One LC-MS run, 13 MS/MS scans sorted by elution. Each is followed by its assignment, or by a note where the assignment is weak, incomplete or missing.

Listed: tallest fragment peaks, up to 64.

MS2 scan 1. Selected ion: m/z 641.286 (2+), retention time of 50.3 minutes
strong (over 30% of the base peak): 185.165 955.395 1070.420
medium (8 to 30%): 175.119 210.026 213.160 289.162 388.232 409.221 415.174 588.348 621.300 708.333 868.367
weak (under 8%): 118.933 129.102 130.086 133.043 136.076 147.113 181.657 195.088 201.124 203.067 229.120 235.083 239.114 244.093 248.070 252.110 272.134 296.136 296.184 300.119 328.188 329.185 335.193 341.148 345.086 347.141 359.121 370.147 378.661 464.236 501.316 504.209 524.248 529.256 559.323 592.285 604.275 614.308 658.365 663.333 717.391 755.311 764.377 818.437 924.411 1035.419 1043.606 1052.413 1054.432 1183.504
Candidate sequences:
#1 DLEC[+57.0215]TAQESTK (confidence 90%)
Formula: C50H84N14O23S; Stretches of unproven order: D1-L2, A6-Q7, S9-T10
Peaks accounted for:
- y8, 924.411
- y6, 663.333
- y7, 764.377
- y3, 335.193
- a2, 201.124
- b2, 229.120
- y1, 147.113
- y1-H2O, 129.102
- immonium C(cam), 133.043
- y4, 464.236
- y1-NH3, 130.086

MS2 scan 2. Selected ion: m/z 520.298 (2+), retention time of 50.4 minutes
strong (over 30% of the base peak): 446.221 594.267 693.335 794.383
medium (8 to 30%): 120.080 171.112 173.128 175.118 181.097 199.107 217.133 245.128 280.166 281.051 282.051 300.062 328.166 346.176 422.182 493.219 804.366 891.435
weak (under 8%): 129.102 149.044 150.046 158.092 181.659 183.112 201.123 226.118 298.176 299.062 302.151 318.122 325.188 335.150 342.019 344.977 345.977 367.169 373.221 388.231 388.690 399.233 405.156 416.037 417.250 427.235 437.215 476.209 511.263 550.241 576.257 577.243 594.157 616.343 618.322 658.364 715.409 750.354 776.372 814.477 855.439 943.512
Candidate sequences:
#1 PQVVIDAAAR (confidence 70%)
#2 other (confidence 30%)
Peaks accounted for:
- y1, 175.118
- y8, 814.477
- y7, 715.409
- b2, 226.118
- y8-NH3++, 399.233
- y6, 616.343
- y4, 388.231
- y1-NH3, 158.092
- b3, 325.188

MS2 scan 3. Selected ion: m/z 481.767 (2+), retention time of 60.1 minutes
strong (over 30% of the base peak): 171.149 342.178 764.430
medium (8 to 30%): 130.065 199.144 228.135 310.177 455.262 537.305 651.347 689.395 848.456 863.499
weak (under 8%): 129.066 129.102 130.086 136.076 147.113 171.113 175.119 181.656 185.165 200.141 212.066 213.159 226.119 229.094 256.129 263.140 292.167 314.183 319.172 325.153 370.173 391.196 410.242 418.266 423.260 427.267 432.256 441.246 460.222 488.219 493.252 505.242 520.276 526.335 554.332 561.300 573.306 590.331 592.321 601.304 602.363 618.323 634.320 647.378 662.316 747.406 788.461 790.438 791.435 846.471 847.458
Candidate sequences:
#1 SSVSGLLGSR (confidence 90%)
Formula: C39H71N13O15; Stretches of unproven order: G5-L6, G8-S9
Peaks accounted for:
- y7, 689.395
- y6, 602.363
- y4, 432.256
- y8, 788.461
- b3-H2O, 256.129
- y1, 175.119
- y3, 319.172

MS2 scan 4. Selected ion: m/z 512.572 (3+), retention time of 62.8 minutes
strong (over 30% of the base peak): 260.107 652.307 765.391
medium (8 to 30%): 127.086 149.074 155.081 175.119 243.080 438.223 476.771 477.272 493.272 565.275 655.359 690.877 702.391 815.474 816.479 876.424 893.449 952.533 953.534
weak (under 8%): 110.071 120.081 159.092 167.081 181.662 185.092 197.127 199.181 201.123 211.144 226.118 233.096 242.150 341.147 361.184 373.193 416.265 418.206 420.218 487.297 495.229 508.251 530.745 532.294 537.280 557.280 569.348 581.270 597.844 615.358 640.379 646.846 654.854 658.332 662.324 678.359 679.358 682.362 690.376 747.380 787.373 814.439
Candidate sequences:
#1 EMLTSWETHTSGR at M+1 (confidence 90%)
Formula: C64H99N19O23S; Stretches of unproven order: E1-L3, S5-W6, T10-G12
Peaks accounted for:
- y1, 175.119
- b2-H2O, 243.080
- immonium H, 110.071
- y6, 658.332
- y7, 787.373
- y10++, 581.270
- y9++, 530.745
- y4, 420.218
- a2, 233.096
- y5, 557.280
- immonium W, 159.092

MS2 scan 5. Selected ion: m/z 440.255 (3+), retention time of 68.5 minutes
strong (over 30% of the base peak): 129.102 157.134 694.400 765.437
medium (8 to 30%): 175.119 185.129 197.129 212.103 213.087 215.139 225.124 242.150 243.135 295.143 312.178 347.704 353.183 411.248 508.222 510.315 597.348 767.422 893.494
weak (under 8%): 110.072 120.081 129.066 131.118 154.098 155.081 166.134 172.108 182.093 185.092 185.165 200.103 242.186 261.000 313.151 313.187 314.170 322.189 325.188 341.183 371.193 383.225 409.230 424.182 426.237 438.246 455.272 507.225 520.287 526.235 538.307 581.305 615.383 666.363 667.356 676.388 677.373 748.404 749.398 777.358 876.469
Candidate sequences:
#1 GAIAVAAAWTFLK (confidence 40%)
#2 other (confidence 60%)
Peaks accounted for:
- y5, 694.400
- y6, 765.437
- y1-H2O, 129.102
- y5++, 347.704
- b3, 242.150
- immonium F, 120.081
- y5-NH3, 677.373
- b4, 313.187
- y2-H2O, 242.186
- y5-H2O, 676.388
- y6++, 383.225
- y6-NH3, 748.404
- b2, 129.066

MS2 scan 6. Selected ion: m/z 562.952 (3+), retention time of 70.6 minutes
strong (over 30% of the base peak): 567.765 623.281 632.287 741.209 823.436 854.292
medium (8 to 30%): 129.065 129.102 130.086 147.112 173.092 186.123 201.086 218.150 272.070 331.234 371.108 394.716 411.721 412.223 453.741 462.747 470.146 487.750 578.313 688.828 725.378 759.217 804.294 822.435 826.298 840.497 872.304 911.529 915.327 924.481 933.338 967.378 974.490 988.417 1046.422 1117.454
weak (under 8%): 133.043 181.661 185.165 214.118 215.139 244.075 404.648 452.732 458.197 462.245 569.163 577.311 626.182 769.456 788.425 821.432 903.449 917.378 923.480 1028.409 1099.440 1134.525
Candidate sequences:
#1 DGQALVQDEGSQLVAR at M+1 (confidence 30%)
#2 other (confidence 70%)
Peaks accounted for:
- y9++, 487.750
- y9, 974.490

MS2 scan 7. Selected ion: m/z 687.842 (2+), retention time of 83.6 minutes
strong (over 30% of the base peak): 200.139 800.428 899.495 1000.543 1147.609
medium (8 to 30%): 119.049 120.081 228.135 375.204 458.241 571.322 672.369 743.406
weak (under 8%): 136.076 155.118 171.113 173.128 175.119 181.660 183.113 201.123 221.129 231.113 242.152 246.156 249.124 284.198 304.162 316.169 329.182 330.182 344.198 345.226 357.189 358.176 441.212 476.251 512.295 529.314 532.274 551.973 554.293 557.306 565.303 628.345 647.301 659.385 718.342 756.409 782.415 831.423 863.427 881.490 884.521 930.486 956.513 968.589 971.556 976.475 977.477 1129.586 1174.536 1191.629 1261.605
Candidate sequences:
#1 ISDEVLADLDER (confidence 90%)
Formula: C57H95N15O24; Stretches of unproven order: D3-E4, L9-D10
Peaks accounted for:
- y7, 831.423
- y1, 175.119
- b2-H2O, 183.113
- y2, 304.162
- y6, 718.342
- b2, 201.123
- a2, 173.128
- y11, 1261.605
- y5, 647.301
- y4, 532.274
- y8, 930.486

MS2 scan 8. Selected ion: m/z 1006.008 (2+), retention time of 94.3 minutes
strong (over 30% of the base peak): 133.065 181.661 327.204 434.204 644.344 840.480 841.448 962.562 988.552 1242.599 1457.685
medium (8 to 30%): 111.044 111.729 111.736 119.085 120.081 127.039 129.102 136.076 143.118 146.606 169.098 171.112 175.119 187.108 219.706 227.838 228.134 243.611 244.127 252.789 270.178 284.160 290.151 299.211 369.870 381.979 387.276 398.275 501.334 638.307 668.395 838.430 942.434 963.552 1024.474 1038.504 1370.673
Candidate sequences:
#1 AVVGVQSGAGFAEGHPLPAGW[+3.9949] (confidence 85%)
#2 other (confidence 15%)
Formula: C91H135N25O27; Stretches of unproven order: A1-V2, V5-Q6, G8-A9, G10-F11, A12-E13, G14-H15, P16-L17, P18-W21
Peaks accounted for:
- b4, 327.204
- y4, 434.204
- y12, 1242.599
- y6, 644.344
- y15, 1457.685
- a2, 143.118
- immonium F, 120.081
- y14, 1370.673
- a4, 299.211
- y8, 838.430
- y10, 1038.504
- b2, 171.112
- b3, 270.178

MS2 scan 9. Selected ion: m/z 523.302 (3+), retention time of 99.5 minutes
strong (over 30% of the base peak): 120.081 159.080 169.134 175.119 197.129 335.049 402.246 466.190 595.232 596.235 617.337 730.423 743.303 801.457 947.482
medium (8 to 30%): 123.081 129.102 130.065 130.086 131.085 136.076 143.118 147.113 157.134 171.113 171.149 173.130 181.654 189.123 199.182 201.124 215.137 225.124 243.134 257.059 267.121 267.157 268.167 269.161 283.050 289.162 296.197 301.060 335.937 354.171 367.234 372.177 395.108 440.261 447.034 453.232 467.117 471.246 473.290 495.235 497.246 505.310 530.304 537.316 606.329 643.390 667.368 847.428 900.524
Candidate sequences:
#1 ELEVPVVAISQLNR at M+1 (confidence 99%)
Formula: C69H119N19O22; Stretches of unproven order: E1-L2, P5-V6
Peaks accounted for:
- y5, 617.337
- y6, 730.423
- y7, 801.457
- y3, 402.246
- y1, 175.119
- y8, 900.524
- y4, 530.304
- y2, 289.162
- int VPV, 296.197
- b4-H2O, 453.232
- b3-H2O, 354.171
- a2, 215.137
- int PVVA, 367.234
- b6, 667.368
- b3, 372.177
- b2-H2O, 225.124
- b2, 243.134
- b4, 471.246

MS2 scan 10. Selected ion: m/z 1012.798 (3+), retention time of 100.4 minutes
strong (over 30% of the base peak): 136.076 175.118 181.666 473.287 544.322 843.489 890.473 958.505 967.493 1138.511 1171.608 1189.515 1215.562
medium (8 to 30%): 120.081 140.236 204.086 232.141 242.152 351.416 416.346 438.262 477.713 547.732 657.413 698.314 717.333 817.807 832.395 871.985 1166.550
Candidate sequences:
#1 SNLDRDSQTGDGPDDAGYNVDWLAGAIGR at M+1 (confidence 90%)
Formula: C126H191N39O49; Stretches of unproven order: S1-D11, G12-Y18, N19-V20, G25-I27
Peaks accounted for:
- y9, 958.505
- y11, 1171.608
- y6, 544.322
- y1, 175.118
- b11, 1189.515
- y5, 473.287
- immonium Y, 136.076
- y8, 843.489
- y2, 232.141
- int LAG, 242.152
- y7, 657.413

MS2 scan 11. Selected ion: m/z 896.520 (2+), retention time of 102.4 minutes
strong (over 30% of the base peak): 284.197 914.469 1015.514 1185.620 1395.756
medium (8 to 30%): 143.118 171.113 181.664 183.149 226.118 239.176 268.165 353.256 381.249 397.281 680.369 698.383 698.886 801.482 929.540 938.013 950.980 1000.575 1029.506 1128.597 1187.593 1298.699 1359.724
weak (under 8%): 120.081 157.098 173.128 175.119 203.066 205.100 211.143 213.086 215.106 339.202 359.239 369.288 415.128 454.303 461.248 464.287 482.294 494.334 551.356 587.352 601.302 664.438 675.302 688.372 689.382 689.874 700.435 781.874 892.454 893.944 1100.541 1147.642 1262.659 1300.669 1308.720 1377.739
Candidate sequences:
#1 AVLLPLGLTPEQVSQAR (confidence 99%)
Formula: C80H138N22O24; Stretches of unproven order: A1-V2, P10-E11, Q12-V13, S14-A16
Peaks accounted for:
- y13, 1395.756
- b3, 284.197
- y8, 914.469
- y9, 1015.514
- y11, 1185.620
- y13++ isotope, 698.886
- b2, 171.113
- y13++, 698.383
- a2, 143.118
- int PLG, 268.165
- int LPLG, 381.249
- y10, 1128.597
- y12, 1298.699
- int LP-CO, 183.149
- b4, 397.281
- int PLGLT, 482.294
- y1, 175.119
- a4, 369.288
- y13-H2O++, 689.382
- y4, 461.248
- y13-H2O, 1377.739
- y13-NH3++, 689.874
- int LP, 211.143
- y6, 688.372
- b5, 494.334
- b7, 664.438

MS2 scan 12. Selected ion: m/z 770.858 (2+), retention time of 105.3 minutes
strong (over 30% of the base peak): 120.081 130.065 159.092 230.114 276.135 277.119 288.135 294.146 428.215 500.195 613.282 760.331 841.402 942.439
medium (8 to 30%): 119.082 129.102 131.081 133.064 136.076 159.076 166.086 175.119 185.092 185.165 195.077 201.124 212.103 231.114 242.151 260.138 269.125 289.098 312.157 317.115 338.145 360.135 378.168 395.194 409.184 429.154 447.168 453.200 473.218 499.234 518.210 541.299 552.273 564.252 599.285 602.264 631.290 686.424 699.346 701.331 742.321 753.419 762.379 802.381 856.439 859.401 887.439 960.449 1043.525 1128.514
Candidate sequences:
#1 SAAGC[+57.0215]ALEVTWTQF (confidence 99%)
Formula: C68H101N17O22S; Stretches of unproven order: S1-A2, G4-C5
Peaks accounted for:
- y2-H2O, 276.135
- b3, 230.114
- immonium W, 159.092
- y2-NH3, 277.119
- immonium F, 120.081
- y2, 294.146
- b8, 760.331
- b10-H2O, 942.439
- int TW, 288.135
- b6-H2O, 500.195
- b7-H2O, 613.282
- b8-H2O, 742.321
- y3, 395.194
- b9, 859.401
- y1, 166.086
- b10, 960.449
- a2, 131.081
- b2, 159.076
- b6, 518.210
- b7, 631.290
- y3-NH3, 378.168
- b4-H2O, 269.125
- int AGC[+57.0215], 289.098
- b3-H2O, 212.103
- int TW-CO, 260.138
- b5, 447.168
- b5-H2O, 429.154
- int AAGC[+57.0215], 360.135
- int VT, 201.124
- b11-H2O, 1128.514
- y4-NH3, 564.252

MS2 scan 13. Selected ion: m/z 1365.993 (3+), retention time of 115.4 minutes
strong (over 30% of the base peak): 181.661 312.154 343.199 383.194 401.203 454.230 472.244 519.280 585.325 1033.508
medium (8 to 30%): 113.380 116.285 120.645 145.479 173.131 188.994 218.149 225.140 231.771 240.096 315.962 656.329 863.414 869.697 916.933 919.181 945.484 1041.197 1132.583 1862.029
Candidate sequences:
#1 ESLAAITTAQQLATELDDEYVSTEHVM[+15.9949]VGLATGDSDVAK at M+1 (confidence 60%)
#2 other (confidence 40%)
Peaks accounted for:
- b5-H2O, 454.230
- b5, 472.244
- b4-H2O, 383.194
- y11, 1033.508
- b6, 585.325
- y5, 519.280
- int SLAA, 343.199
- b4, 401.203
- b3-H2O, 312.154
- y9, 863.414
- y12, 1132.583
- y18++, 916.933
- y2, 218.149

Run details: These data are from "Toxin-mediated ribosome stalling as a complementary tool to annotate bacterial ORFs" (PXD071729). The sample material stems from Mycobacterium tuberculosis H37Rv. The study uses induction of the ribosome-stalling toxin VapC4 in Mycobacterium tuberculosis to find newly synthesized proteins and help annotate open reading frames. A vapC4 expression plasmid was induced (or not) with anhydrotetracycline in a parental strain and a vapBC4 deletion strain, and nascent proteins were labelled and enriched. The proteins underwent trypsin digestion. These spectra were measured on Orbitrap Eclipse.